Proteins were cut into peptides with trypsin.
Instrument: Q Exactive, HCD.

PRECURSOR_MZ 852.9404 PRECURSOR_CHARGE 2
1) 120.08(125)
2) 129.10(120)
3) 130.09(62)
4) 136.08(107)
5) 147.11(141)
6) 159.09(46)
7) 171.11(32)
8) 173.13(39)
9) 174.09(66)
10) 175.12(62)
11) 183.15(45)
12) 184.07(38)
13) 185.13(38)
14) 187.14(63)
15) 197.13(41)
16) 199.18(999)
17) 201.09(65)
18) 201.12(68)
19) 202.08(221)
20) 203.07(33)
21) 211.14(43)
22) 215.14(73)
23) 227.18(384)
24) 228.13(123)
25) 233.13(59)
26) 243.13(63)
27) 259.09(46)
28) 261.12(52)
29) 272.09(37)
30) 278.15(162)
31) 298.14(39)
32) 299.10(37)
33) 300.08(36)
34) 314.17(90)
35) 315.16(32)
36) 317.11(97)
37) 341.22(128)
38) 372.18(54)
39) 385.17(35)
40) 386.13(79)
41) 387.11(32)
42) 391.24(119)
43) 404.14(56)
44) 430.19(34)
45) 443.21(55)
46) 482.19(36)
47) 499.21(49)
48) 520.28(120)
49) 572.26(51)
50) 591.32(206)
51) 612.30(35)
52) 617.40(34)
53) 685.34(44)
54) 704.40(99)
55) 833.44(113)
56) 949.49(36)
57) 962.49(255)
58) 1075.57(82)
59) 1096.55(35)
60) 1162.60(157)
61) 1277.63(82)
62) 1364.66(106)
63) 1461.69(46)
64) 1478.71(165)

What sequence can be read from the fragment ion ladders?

With a charge of 2+, the precursor at m/z 852.9404 amounts to 1703.866 Da as a neutral molecule.

y series, read from the C-terminus, starting from water plus a proton (19.018):
y1 147.11: +128.09 = K
y2 278.15: +131.04 = M
y3 391.24: +113.09 = L/I
y4 520.28: +129.04 = E
y5 591.32: +71.04 = A
y6 704.40: +113.08 = L/I
y7 833.44: +129.04 = E
y8 962.49: +129.05 = E
y9 1075.57: +113.08 = L/I
y10 1162.60: +87.03 = S
y11 1277.63: +115.03 = D
y12 1364.66: +87.03 = S
y13 1478.71: +114.05 = N
What remains between the final y ion and the whole peptide (MH+)? 226.16 = tentatively L/I + L/I

b fragments, read from the N-terminus, starting with one proton (1.007):
b2 227.18: +226.17 = tentatively L/I + L/I
b3 341.22: +114.04 = N

These steps get as far as [gap 226.17]NSDSLEELAELMK, leaving the gaps open. I and L are not distinguished.

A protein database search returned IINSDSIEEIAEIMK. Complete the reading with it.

Gap 226.17 -> II (226.168)
The peptide's calculated mass is 1703.865 Da.

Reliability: 99%
Annotation:
y1-H2O: 129.10
y1-NH3: 130.09
y1: 147.11
internal-SI-CO: 173.13
internal-NS-CO: 174.09
internal-NS-H2O: 184.07
internal-IA: 185.13
a2: 199.18
internal-AE: 201.09
internal-SI: 201.12
internal-NS: 202.08
internal-SD: 203.07
internal-IE-CO: 215.14
b2: 227.18
internal-IN: 228.13
internal-IE: 243.13
internal-EE: 259.09
y2-NH3: 261.12
y2: 278.15
internal-NSD-H2O: 299.10
internal-EIA: 314.17
internal-INS: 315.16
internal-NSD: 317.11
b3: 341.22
internal-IEE: 372.18
y3: 391.24
internal-NSDS: 404.14
internal-INSD: 430.19
internal-EEIA: 443.21
y4: 520.28
y5: 591.32
b6-H2O: 612.30
y6: 704.40
y7: 833.44
y8: 962.49
y9: 1075.57
b10-H2O: 1096.55
y10: 1162.60
y11: 1277.63
y12: 1364.66
y13-NH3: 1461.69
y13: 1478.71